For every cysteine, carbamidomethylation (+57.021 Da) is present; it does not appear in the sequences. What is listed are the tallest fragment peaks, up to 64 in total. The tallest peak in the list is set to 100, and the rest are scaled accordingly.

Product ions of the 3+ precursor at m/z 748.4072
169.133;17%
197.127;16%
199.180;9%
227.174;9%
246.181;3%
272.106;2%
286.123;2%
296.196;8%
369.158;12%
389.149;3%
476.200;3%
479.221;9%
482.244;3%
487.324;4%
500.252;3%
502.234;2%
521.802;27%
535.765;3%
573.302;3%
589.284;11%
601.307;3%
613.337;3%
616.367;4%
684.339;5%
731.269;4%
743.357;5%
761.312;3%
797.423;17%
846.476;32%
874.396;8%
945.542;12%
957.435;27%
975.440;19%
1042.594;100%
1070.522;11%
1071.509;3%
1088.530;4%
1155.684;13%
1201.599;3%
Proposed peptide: ILMCAPGMTILPVVMEQLVK
Confidence: almost certain, 99%
Mods: only the fixed ones
Elemental formula: C100H175N23O26S4
Precursor error: +1.6 ppm
Cleavages seen: 12 of 19
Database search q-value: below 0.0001
Taxon: Nezara viridula
Neutral mass: 2242.200 Da
Order not fixed by the main ion series: M3-A5, P6-G7, V14-M15, Q17-L18, V19-K20
Assigned peaks: y2 at 246.18, y4 at 487.32, y5 at 616.37, y7 at 846.48, y8 at 945.54, y9 at 1042.59, y9++ at 521.80, y10 at 1155.68, b2 at 227.17, b5 at 589.28, b7 at 743.36, b8 at 874.40, b9 at 975.44, b10 at 1088.53, b11 at 1201.60, b9-H2O at 957.44, b10-H2O at 1070.52, a2 at 199.18, int PV-CO at 169.13, int PV at 197.13, int PGM at 286.12, int PVV at 296.20, int MEQ at 389.15, int LMCA at 476.20, int PGMTI at 500.25, int MEQL at 502.23, int PGMTIL at 613.34, int PVVMEQ at 684.34

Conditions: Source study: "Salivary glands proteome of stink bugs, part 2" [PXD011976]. Sample source (organism): Nezara viridula. Sample details: material: salivary glands; sex and stage: mature female; extract: soluble protein extract, trypsin digest. The digesting enzyme was trypsin. Tandem mass spectra were obtained on Q Exactive Plus.